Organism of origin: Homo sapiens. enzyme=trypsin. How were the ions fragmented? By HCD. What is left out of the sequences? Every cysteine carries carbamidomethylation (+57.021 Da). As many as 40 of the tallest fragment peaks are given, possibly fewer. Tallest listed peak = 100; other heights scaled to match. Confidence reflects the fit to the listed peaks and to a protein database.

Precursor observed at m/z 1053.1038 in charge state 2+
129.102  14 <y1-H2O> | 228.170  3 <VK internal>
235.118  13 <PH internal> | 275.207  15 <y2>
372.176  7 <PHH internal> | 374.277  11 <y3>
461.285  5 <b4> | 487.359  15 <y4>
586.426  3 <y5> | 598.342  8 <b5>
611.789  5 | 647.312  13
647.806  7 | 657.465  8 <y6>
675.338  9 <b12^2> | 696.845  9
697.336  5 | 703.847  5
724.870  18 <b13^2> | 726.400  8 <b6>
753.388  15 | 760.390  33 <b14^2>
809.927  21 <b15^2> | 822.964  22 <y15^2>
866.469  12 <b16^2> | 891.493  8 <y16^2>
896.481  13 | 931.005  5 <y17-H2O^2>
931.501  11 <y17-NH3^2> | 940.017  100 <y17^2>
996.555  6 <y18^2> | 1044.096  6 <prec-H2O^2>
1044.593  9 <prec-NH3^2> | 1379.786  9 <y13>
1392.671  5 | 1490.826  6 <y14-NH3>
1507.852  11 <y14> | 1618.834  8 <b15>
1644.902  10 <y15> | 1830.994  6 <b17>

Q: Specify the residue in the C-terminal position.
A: Lysine, symbol K.

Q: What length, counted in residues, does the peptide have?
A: A total of 19 residues.

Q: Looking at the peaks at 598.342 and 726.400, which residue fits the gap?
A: Subtraction gives 128.058, which matches the residue mass of glutamine (Q) (128.059).

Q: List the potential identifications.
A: ILPHHQNTGGFFVAVLVKK
Probability correct: 99%
Also possible: none

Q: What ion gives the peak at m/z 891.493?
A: The peak at m/z 891.493 comes from y16^2, that is, the last 16 residues (HHQNTGGFFVAVLVKK), charge 2+.